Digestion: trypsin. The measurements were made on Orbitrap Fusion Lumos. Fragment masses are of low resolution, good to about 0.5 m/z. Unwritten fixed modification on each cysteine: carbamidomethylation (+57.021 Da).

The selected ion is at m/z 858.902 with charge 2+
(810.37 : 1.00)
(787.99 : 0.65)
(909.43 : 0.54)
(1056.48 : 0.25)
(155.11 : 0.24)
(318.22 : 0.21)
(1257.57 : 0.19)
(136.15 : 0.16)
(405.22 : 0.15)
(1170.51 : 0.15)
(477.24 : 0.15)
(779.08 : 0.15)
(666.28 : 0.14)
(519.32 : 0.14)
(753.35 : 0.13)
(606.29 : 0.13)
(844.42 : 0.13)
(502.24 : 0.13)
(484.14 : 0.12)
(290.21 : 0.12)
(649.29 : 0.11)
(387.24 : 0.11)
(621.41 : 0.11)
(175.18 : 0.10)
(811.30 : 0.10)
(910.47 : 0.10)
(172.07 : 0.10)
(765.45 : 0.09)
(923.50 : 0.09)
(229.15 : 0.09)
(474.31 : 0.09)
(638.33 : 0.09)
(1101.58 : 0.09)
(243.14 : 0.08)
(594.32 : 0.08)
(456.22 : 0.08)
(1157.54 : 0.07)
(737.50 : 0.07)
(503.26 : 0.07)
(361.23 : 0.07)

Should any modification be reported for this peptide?
No, none to report.

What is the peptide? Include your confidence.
{"AAPGYSNFVGFETNSR": 0.99}

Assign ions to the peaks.
136.15 -> imm(Y), 175.18 -> y1, 477.24 -> y4, 519.32 -> a6, 606.29 -> y5, 753.35 -> y6, 779.08 -> y14-18^2, 787.99 -> y14^2, 810.37 -> y7, 811.30 -> y7 iso1, 909.43 -> y8, 910.47 -> y8 iso1, 1056.48 -> y9, 1170.51 -> y10, 1257.57 -> y11

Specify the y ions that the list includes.
y1, y4, y5, y6, y7, y8, y9, y10, y11 and y14.

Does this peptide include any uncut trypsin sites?
None were missed.

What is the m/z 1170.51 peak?
What appears at m/z 1170.51 is y10, namely the last 10 residues (NFVGFETNSR), charge 1+.